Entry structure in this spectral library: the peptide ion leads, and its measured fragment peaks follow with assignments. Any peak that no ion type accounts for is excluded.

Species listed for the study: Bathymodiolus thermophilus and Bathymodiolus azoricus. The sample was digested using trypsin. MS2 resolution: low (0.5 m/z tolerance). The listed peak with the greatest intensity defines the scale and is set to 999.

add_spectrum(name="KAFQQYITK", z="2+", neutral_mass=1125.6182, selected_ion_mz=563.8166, Mz=np.array([248.2, 361.4, 524.1, 525.3, 555.3, 652.5, 763.5, 766.4, 780.3, 879.4, 880.6, 927.5, 928.5, 980.6, 998.4, 999.6]), relInt=np.array([100, 50, 153, 41, 999, 49, 47, 79, 73, 283, 100, 315, 101, 162, 454, 168]), label=["y2", "y3", "y4", "y4+i", "precursor-18(2+)", "y5", "y6-17", "b6", "y6", "b7", "b7+i", "y7", "y7+i", "b8", "y8", "y8+i"])
P(correct): 99%